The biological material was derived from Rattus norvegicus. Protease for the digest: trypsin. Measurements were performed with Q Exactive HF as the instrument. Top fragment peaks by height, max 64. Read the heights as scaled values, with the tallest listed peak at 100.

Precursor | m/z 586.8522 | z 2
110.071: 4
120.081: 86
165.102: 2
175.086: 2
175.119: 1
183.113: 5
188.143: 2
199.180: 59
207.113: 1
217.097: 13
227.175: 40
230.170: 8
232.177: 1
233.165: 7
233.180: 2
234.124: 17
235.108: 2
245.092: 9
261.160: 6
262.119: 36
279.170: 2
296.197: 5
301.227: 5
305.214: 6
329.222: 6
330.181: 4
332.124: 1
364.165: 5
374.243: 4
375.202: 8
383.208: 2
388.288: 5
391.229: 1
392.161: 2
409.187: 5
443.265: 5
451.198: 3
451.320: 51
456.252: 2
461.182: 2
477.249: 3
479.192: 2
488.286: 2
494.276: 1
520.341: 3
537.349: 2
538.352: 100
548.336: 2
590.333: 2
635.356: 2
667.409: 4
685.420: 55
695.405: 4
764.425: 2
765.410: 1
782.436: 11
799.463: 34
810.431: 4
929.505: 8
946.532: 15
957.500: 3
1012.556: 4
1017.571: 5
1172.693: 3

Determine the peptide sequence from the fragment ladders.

The precursor, m/z 586.8522 with charge state 2+, has neutral mass 1171.690 Da.

y-ion series, C-terminus onward, starting at 19.018 (water plus a proton):
y1 451.320: +432.302 = K(+304.21)
y2 538.352: +87.032 = S
y3 685.420: +147.068 = F
y4 799.463: +114.043 = N
y5 946.532: +147.069 = F
Delta mass, final y ion to intact peptide (MH+): 226.17 = tentatively L/I + L/I

Stepping through the b ions from the N-terminus, beginning from a proton (1.007):
b2 227.175: +226.168 = tentatively L/I + L/I
b3 374.243: +147.068 = F
b4 488.286: +114.043 = N
b5 635.356: +147.070 = F
From the last b ion to the whole peptide (MH+, less water): 519.33 = a gap that could be K(+304.21) + S

Combined: [226.168]FNFSK[+304.2071]. These steps give only the mass of each gap.

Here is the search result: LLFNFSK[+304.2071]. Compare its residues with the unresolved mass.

LL accounts for the 226.168 gap (calc. 226.168).
Its calculated mass is 1171.693 Da, and the precursor gives 1171.690.

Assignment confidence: 0.98
Assigned peaks:
120.081 immonium F
199.180 a(2)
207.113 int(FS-CO)
217.097 int(FS-H2O)
227.175 b(2)
233.165 int(LF-CO)
234.124 int(FN-CO)
235.108 int(FS)
261.160 int(LF)
262.119 int(FN)
305.214 intact tag
374.243 b(3)
375.202 int(LFN)
391.229 y(4)-H2O²⁺
409.187 int(FNF)
451.320 y(1)
488.286 b(4)
520.341 y(2)-H2O
538.352 y(2)
635.356 b(5)
667.409 y(3)-H2O
685.420 y(3)
782.436 y(4)-NH3
799.463 y(4)
929.505 y(5)-NH3
946.532 y(5)
1172.693 prec